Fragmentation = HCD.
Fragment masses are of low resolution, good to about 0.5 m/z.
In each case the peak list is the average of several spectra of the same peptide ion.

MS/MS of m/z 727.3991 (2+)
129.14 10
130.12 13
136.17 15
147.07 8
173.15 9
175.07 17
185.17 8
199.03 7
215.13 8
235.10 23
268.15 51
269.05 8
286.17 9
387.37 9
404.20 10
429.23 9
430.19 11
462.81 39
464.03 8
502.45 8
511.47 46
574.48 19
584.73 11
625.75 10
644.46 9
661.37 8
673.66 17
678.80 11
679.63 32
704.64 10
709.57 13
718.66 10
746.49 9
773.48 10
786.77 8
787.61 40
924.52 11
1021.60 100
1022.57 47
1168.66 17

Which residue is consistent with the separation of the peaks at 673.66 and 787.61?
A residue mass of 114.04, that of asparagine (N), matches the observed gap of 113.95.

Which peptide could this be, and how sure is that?
ATIFPHNVGLGATR 99%

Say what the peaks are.
y10 = 1021.60 | b3-18 = 268.15 | y10 13C = 1022.57 | y10(2+) = 511.47 | y8 = 787.61 | y9(2+) = 462.81 | y6 = 574.48 | y11 = 1168.66 | y1 = 175.07 | y7 = 673.66 | y11(2+) = 584.73 | y9 = 924.52 | parent-18(2+) = 718.66 | y4 = 404.20 | y4-17 = 387.37 | b2 = 173.15 | b3 = 286.17

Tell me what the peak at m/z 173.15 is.
m/z 173.15 is assigned as b2, that is, the first 2 residues (AT), charge 1+.

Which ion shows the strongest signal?
The identity of the m/z 1021.60 peak is y10: the last 10 residues (PHNVGLGATR), charge 1+.

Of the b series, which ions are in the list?
b2 and b3.

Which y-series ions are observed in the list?
y1, y4, y6, y7, y8, y9, y10 and y11.